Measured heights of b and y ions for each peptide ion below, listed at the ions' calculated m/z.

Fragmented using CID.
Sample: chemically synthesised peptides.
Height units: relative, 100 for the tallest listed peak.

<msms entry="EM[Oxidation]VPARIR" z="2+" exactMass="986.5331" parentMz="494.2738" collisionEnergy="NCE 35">
<mzs>175.1190 258.1743 277.0853 288.2030 306.7007 350.6760 356.2348 376.1537 407.2180 429.7525 444.3041 473.2065 515.3412 544.2436 612.3940 700.3447 711.4624 813.4287 858.4978</mzs>
<intensities>26 3 13 6 27 1 14 6 2 100 4 11 1 1 41 5 7 27 13</intensities>
<annotation>"y1" "y4(2+)" "b2" "y2" "y5(2+)" "b6(2+)" "y6(2+)" "b3" "b7(2+)" "y7(2+)" "y3" "b4" "y4" "b5" "y5" "b6" "y6" "b7" "y7"</annotation>
</msms>

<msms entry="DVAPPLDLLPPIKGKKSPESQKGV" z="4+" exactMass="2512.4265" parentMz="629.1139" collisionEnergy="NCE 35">
<mzs>215.1026 216.1343 286.1397 324.1716 363.2084 372.6980 383.1925 416.2140 431.2613 462.6086 480.2453 480.2614 494.9595 518.2933 527.3104 561.6783 565.0051 572.8196 590.6890 593.3293 602.6998 623.0399 636.8671 641.0421 647.3359 666.0541 678.7368 685.4081 693.4092 708.3563 737.7510 741.9355 780.4493 790.4620 799.4564 821.4404 831.4207 847.0040 885.5298 903.5460 934.5244 959.5156 961.0595 998.5775 1031.5771 1066.1279 1087.6106 1114.6543 1128.6299 1144.6321 1150.1729</mzs>
<intensities>100 10 90 1 1 1 6 1 1 1 2 2 1 1 57 3 3 4 6 5 23 1 1 13 1 1 1 7 1 3 12 1 4 20 4 5 3 4 5 5 7 1 3 1 1 12 1 1 1 1 1</intensities>
<annotation>"b2" "y4(2+)" "b3" "y6(2+)" "y10(3+)" "y7(2+)" "b4" "y8(2+)" "y4" "y13(3+)" "b5" "y9(2+)" "y14(3+)" "y5" "y15(3+)" "b16(3+)" "y16(3+)" "y11(2+)" "b17(3+)" "b6" "y17(3+)" "b18(3+)" "y12(2+)" "y18(3+)" "y6" "b19(3+)" "y19(3+)" "b13(2+)" "y13(2+)" "b7" "b21(3+)" "y14(2+)" "b22(3+)" "y15(2+)" "b23(3+)" "b8" "y8" "y16(2+)" "b17(2+)" "y17(2+)" "b9" "y9" "y18(2+)" "b19(2+)" "b10" "y20(2+)" "y10" "y21(2+)" "b11" "y11" "y22(2+)"</annotation>
</msms>

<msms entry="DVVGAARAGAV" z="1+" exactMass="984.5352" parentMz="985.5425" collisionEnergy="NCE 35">
<mzs>314.1711 317.1819 371.1925 442.2296 473.2831 513.2667 544.3202 615.3573 669.3679 672.3787 740.4050 771.4471 797.4265 868.4636 870.5156</mzs>
<intensities>1 1 1 1 1 1 1 1 8 2 1 9 1 5 100</intensities>
<annotation>"b3" "y4" "b4" "b5" "y5" "b6" "y6" "y7" "b7" "y8" "b8" "y9" "b9" "b10" "y10"</annotation>
</msms>

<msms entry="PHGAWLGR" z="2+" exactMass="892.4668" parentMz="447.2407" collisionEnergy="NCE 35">
<mzs>175.1190 232.1404 235.1190 275.1320 292.1404 330.1848 345.2245 360.1848 363.1775 398.7143 531.3038 549.2568 602.3409 659.3624 662.3409 719.3624 796.4213</mzs>
<intensities>2 3 67 1 3 1 6 1 4 47 10 3 8 100 4 2 3</intensities>
<annotation>"y1" "y2" "b2" "b5(2+)" "b3" "y6(2+)" "y3" "b7(2+)" "b4" "y7(2+)" "y4" "b5" "y5" "y6" "b6" "b7" "y7"</annotation>
</msms>

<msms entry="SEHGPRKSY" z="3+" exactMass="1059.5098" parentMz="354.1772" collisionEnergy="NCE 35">
<mzs>182.0812 199.1077 206.0848 217.0819 254.6112 269.1132 277.1583 325.6847 354.1408 354.1954 396.7092 397.2082 411.1623 422.7249 440.2252 487.2462 508.2150 553.3093 650.3621 664.3162 707.3835</mzs>
<intensities>3 2 1 9 1 2 2 3 1 1 6 2 1 100 7 7 1 1 1 1 2</intensities>
<annotation>"y1" "y3(2+)" "b4(2+)" "b2" "b5(2+)" "y2" "y4(2+)" "y5(2+)" "b3" "y6(2+)" "b7(2+)" "y3" "b4" "y7(2+)" "b8(2+)" "y8(2+)" "b5" "y4" "y5" "b6" "y6"</annotation>
</msms>

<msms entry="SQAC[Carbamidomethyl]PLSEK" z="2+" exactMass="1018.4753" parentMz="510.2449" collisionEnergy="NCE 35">
<mzs>147.1128 216.0979 276.1554 287.1350 287.1658 363.1874 367.1811 402.6996 447.1656 466.7289 476.2715 544.2184 573.3243 657.3025 733.3549 744.3345 804.3920 873.3771</mzs>
<intensities>1 33 2 13 13 8 1 1 12 3 1 1 27 6 30 2 100 2</intensities>
<annotation>"y1" "b2" "y2" "b3" "y5(2+)" "y3" "y6(2+)" "y7(2+)" "b4" "y8(2+)" "y4" "b5" "y5" "b6" "y6" "b7" "y7" "b8"</annotation>
</msms>

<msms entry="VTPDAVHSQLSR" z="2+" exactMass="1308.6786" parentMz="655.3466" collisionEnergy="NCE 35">
<mzs>201.1234 262.1510 298.1761 364.1959 375.2350 413.2031 449.2487 468.2327 484.2402 503.2936 555.2885 568.2908 583.3086 590.3256 605.8124 720.3675 727.3846 807.3995 826.4530 897.4901 935.4581 1012.5170 1048.5422 1109.5698 1135.5742</mzs>
<intensities>1 1 1 1 1 1 3 1 2 2 100 1 3 7 8 2 11 1 4 2 1 1 1 7 1</intensities>
<annotation>"b2" "y2" "b3" "y6(2+)" "y3" "b4" "y8(2+)" "b9(2+)" "b5" "y4" "y10(2+)" "b11(2+)" "b6" "y5" "y11(2+)" "b7" "y6" "b8" "y7" "y8" "b9" "y9" "b10" "y10" "b11"</annotation>
</msms>

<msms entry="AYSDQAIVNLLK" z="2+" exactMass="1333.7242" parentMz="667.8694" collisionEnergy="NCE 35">
<mzs>235.1077 260.1969 322.1397 350.2418 373.2809 437.1667 487.3239 507.3031 550.8192 565.2253 586.3923 632.3508 636.2624 699.4763 749.3464 770.5134 848.4149 898.5720 962.4578 1013.5990 1075.5419 1100.6310 1188.6259 1263.6943</mzs>
<intensities>12 7 9 1 5 6 30 3 100 15 60 26 16 27 18 66 14 10 4 35 8 50 11 1</intensities>
<annotation>"b2" "y2" "b3" "y6(2+)" "y3" "b4" "y4" "y9(2+)" "y10(2+)" "b5" "y5" "y11(2+)" "b6" "y6" "b7" "y7" "b8" "y8" "b9" "y9" "b10" "y10" "b11" "y11"</annotation>
</msms>

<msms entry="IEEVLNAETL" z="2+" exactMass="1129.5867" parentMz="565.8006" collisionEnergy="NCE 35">
<mzs>233.1496 243.1339 362.1922 372.1765 433.2293 471.2449 547.2722 584.3290 660.3563 698.3719 759.4247 769.4091 888.4673 898.4517 999.4993 1017.5099</mzs>
<intensities>28 11 19 12 59 42 100 52 32 84 9 26 2 26 33 1</intensities>
<annotation>"y2" "b2" "y3" "b3" "y4" "b4" "y5" "b5" "y6" "b6" "y7" "b7" "y8" "b8" "b9" "y9"</annotation>
</msms>

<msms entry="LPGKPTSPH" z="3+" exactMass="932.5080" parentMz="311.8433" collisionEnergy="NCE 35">
<mzs>127.0684 156.0768 170.5844 198.6339 211.1441 221.1082 247.1603 253.1295 268.1656 269.6346 297.6841 333.6821 340.1616 362.1928 389.7265 396.2605 410.7192 441.2092 493.3133 538.2620 594.3610 666.3569 723.3784</mzs>
<intensities>1 1 1 1 2 1 1 1 1 1 1 1 1 12 1 1 100 1 1 2 1 1 1</intensities>
<annotation>"y2(2+)" "y1" "y3(2+)" "b4(2+)" "b2" "y4(2+)" "b5(2+)" "y2" "b3" "y5(2+)" "b6(2+)" "y6(2+)" "y3" "y7(2+)" "b8(2+)" "b4" "y8(2+)" "y4" "b5" "y5" "b6" "y6" "y7"</annotation>
</msms>